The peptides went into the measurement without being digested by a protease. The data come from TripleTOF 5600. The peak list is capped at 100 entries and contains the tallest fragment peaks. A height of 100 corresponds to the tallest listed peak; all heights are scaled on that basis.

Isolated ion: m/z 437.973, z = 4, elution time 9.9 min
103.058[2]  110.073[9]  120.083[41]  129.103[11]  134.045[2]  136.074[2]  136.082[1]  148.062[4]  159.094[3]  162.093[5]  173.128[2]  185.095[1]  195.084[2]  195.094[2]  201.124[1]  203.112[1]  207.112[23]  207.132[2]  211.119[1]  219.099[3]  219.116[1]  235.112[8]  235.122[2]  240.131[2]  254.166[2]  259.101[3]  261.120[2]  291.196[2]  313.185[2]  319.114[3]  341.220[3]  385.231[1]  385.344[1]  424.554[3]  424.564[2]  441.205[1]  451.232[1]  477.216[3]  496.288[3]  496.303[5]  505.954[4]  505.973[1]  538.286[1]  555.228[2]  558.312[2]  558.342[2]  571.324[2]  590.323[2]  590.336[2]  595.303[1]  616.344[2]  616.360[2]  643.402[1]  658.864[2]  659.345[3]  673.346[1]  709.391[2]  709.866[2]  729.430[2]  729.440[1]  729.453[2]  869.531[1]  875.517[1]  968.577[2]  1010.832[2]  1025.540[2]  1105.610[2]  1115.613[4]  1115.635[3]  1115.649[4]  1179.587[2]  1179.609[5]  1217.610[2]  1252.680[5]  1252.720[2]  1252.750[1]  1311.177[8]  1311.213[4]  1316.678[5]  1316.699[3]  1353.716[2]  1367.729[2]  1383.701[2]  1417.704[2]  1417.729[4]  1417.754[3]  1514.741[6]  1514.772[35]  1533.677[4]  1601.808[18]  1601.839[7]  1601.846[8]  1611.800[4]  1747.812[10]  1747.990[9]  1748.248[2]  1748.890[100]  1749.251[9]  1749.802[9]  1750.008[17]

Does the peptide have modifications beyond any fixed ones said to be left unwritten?
Affirmative: oxidation on M7.

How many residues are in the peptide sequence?
Its length is 15 residues.

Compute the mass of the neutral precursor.
In daltons, 1747.863, from (m/z − 1.00728) × 4.

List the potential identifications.
FSPTHGM[Oxidation]VIRKPYAE, probability 95%

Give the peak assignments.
{"parent": 1748.890, "imm(F)": 120.083, "y13": 1514.772, "a2": 207.112, "y14": 1601.808, "imm(H)": 110.073, "b2": 235.112, "b14": 1601.839, "y10": 1179.609, "y11": 1316.678, "b11-H2O": 1252.680, "y1": 148.062, "y12": 1417.729, "y10-CH4SO": 1115.635, "y2": 219.099, "y10^2": 590.323, "b12": 1367.729, "y9-NH3": 1105.610, "imm(Y)": 136.074, "y12^2": 709.391, "y11^2": 658.864, "y10-CH4SO^2": 558.312}

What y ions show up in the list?
y1, y2, y10, y11, y12, y13 and y14.

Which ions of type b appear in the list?
b2, b12 and b14.

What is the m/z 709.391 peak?
At m/z 709.391 the ion is y12^2, which denotes the last 12 residues (THGMVIRKPYAE), charge 2+.

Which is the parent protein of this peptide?
CD226 antigen (CD226, Q15762), residues 63 to 77.